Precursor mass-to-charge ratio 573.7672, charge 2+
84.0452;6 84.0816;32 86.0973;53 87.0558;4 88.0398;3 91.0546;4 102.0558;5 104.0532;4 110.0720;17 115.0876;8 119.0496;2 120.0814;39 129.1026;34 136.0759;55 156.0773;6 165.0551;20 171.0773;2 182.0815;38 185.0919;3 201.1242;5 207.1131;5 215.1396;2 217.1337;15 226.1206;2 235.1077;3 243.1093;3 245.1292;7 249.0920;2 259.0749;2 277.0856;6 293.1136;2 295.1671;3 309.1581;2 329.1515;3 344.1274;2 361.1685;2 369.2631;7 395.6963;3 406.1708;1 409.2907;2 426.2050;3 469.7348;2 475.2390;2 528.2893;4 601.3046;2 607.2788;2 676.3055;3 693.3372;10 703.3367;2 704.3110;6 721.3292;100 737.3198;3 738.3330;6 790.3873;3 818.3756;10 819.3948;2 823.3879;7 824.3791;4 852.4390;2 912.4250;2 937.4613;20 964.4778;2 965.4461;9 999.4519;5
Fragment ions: 84.0452 (imm E-H2O), 87.0558 (imm N), 102.0558 (imm E), 120.0814 (imm F), 136.0759 (imm Y), 182.0815 (y1), 207.1131 (a2), 217.1337 (internal PF-CO), 235.1077 (b2), 245.1292 (internal PF), 329.1515 (y2), 361.1685 (b6++), 426.2050 (y3), 607.2788 (b5), 693.3372 (a6), 704.3110 (b6-NH3), 721.3292 (b6), 790.3873 (a7), 818.3756 (b7), 912.4250 (y7), 965.4461 (b8), 999.4519 (y8)
First choice: FSERSNPFY
Chance of being right: 99%
Other possibilities: none
Elemental formula: C53H71N13O16; Theoretical neutral mass: 1145.5142 Da; Share of listed intensity explained: 53%; Bond coverage: 6 of 8; Protein match: Mediator of RNA polymerase II transcription subunit 6 (MED6, O75586); Position in protein: 33-41; Stretches of unproven order: E3-S5

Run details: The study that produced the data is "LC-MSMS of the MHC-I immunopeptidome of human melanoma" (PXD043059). The sample was obtained from Homo sapiens. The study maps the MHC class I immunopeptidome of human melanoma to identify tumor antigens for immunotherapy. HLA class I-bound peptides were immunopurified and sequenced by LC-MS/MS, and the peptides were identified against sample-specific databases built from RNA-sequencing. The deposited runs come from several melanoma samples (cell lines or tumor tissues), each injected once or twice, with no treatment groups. Recorded for this sample: extract: MHC class I immunoprecipitated peptides. These are peptides measured without any protease digest. Instrument: orbitrap.